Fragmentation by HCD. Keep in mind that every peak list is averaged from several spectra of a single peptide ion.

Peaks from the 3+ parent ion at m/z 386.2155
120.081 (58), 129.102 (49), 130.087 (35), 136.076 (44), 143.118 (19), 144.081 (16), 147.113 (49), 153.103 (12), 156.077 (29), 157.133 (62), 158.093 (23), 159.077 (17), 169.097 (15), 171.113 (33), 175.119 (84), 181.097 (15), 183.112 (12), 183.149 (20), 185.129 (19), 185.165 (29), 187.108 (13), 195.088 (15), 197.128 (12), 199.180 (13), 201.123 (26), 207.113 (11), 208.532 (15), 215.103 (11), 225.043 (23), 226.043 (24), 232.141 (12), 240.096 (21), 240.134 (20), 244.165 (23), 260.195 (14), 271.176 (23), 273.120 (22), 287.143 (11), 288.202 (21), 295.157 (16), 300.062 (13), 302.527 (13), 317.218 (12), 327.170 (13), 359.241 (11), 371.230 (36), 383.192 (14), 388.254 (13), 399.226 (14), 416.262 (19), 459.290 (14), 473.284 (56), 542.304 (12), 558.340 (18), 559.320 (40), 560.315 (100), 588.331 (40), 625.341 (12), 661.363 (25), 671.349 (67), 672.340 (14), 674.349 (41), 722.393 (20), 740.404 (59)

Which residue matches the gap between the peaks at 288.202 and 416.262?
Observed 128.060, residue mass 128.059, matched to glutamine (Q).

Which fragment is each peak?
175.12  y1
288.20  y2
416.26  y3
473.28  y4
560.32  y5
661.36  y6
171.11  b2
399.23  b4
158.09  y1-NH3
271.18  y2-NH3
542.30  y5-H2O
740.40  y7-H2O
153.10  b2-H2O
143.12  a2
371.23  a4
273.12  int SGQ
383.19  int GDLP

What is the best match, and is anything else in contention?
- LGDLPTSGQIR (99%)

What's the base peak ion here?
The peak at m/z 560.315 comes from y5, that is, the last 5 residues (SGQIR), charge 1+.

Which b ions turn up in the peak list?
b2 and b4.

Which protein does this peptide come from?
DNA-directed RNA polymerase subunit beta (rpoB, P0A8V2), residues 1201 to 1211.

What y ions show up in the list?
y1, y2, y3, y4, y5 and y6.